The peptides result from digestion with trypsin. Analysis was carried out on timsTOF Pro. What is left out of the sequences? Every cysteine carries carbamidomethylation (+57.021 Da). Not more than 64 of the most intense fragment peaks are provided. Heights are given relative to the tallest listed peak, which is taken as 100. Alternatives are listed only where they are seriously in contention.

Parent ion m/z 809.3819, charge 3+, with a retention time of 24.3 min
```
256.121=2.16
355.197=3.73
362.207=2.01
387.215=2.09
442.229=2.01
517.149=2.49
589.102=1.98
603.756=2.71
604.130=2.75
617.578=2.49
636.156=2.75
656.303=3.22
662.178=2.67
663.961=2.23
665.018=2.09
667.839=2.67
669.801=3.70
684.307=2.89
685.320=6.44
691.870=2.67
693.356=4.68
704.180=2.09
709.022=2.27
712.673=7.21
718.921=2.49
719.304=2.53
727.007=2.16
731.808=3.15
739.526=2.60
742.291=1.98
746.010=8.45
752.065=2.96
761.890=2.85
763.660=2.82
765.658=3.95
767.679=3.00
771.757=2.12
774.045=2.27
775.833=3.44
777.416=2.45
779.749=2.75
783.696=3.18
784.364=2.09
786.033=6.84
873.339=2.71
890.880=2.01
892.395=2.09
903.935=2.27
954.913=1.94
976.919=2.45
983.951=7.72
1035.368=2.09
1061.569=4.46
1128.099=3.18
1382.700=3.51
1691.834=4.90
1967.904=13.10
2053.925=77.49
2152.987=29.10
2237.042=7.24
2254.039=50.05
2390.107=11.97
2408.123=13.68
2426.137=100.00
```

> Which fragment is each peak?
362.207 y3, 777.416 y7, 1061.569 y10, 1382.700 y13, 1691.834 y16, 903.935 y17^2, 983.951 y18^2, 2053.925 y19, 2152.987 y20, 2254.039 y21, 775.833 b15^2, 2237.042 y21-NH3, 355.197 b4-H2O, 442.229 b5-H2O, 731.808 b14-NH3^2, 2426.137 parent

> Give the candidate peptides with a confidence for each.
ATTVSCDATHPSHNAVTNSLNTK (prob. 99%)

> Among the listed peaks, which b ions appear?
b15.

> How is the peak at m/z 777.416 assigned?
The annotation at m/z 777.416 is y7, which stands for the last 7 residues (TNSLNTK), charge 1+.

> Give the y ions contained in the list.
y3, y7, y10, y13, y16, y17, y18, y19, y20 and y21.